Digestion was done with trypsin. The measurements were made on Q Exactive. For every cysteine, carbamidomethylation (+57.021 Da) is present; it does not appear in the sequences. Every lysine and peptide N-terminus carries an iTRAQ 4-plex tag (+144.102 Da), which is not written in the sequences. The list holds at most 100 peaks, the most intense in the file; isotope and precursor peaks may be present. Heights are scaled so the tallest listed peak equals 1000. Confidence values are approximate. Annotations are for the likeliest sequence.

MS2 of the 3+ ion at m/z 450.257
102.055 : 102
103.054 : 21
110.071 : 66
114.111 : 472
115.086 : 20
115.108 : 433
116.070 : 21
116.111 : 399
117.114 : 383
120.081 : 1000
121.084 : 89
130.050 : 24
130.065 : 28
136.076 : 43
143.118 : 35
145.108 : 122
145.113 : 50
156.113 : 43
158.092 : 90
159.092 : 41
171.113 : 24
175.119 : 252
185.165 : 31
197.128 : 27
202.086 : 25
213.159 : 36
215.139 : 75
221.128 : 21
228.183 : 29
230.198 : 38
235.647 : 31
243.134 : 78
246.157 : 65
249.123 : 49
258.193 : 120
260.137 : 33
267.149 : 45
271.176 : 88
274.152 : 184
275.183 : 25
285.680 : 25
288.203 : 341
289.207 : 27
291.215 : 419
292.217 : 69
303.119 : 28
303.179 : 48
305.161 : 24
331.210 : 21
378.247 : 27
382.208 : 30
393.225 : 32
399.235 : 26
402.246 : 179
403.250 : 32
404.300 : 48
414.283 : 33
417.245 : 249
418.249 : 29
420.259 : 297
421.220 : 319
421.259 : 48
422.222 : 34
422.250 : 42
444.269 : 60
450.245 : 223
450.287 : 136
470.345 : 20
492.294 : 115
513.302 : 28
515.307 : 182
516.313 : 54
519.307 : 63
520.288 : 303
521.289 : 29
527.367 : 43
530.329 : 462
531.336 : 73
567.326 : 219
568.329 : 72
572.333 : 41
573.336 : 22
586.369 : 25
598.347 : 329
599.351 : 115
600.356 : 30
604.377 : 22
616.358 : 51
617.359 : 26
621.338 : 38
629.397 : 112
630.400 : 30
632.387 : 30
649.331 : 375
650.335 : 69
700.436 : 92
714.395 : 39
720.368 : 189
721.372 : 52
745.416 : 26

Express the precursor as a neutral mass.
Evaluating 3 × (m/z − 1.00728) gives 1347.749 Da.

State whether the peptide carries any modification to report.
No, none to report.

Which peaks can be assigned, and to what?
175.12 is y1, 288.20 is y2, 417.25 is y3, 530.33 is y4, 629.40 is y5, 700.44 is y6, 274.15 is b1, 421.22 is b2, 520.29 is b3, 649.33 is b4, 720.37 is b5, 158.09 is y1-NH3, 271.18 is y2-NH3, 399.24 is y3-H2O, 513.30 is y4-NH3, 246.16 is a1, 393.23 is a2, 492.29 is a3, 621.34 is a4, 143.12 is int. AV-CO, 171.11 is int. AV, 185.17 is int. VL-CO, 213.16 is int. VL, 215.14 is int. LE-CO, 243.13 is int. LE, 102.06 is imm(E), 120.08 is imm(F), 145.11 is intact tag, 114.11 is tag reporter, 115.11 is tag reporter, 116.11 is tag reporter, 117.11 is tag reporter, 121.08 is imm(F) iso1, 289.21 is y2 iso1, 418.25 is y3 iso1, 422.22 is b2 iso1, 521.29 is b3 iso1, 531.34 is y4 iso1, 630.40 is y5 iso1, 650.34 is b4 iso1, 721.37 is b5 iso1

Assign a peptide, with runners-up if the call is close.
EFVEAVLELR, 0.99

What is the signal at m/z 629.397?
The peak at m/z 629.397 is y5: the last 5 residues (VLELR), charge 1+.

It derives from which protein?
Core histone macro-H2A.1 (Macroh2a1, Q9QZQ8), residues 237 to 246.

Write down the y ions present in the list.
y1, y2, y3, y4, y5 and y6.

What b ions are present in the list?
b1, b2, b3, b4 and b5.